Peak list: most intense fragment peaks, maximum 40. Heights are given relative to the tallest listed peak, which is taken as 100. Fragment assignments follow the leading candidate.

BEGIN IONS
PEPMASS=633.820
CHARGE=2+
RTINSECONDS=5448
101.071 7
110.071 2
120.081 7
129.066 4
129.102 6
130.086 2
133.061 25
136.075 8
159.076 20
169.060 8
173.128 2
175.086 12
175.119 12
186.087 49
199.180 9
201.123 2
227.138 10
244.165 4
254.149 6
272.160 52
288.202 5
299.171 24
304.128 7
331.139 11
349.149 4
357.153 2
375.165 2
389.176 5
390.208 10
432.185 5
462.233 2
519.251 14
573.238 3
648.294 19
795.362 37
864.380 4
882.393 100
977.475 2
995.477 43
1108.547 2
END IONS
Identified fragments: 175.12 is y1, 390.21 is y3, 519.25 is y4, 648.29 is y5, 795.36 is y6, 882.39 is y7, 995.48 is y8, 159.08 is b2, 272.16 is b3, 389.18 is y6-H2O^2, 864.38 is y7-H2O, 977.48 is y8-H2O, 254.15 is b3-H2O, 244.17 is a3, 173.13 is int. LS-CO, 201.12 is int. LS, 101.07 is imm. Q, 120.08 is imm. F
Putative peptide: TGLLSFEESQR - 0.99
PTMs: none
Molecular formula: C54H87N15O20
Matched intensity: 63%
Backbone bonds with an ion: 8 of 10
From protein: Large subunit GTPase 1 homolog (Lsg1, Q3UM18)
Residues: 89-99
Observed mass: 1265.625 Da

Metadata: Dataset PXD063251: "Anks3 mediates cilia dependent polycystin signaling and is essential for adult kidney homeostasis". Species: Mus musculus. The peptides come from proteins digested with trypsin. The measurements were made on Q Exactive Plus.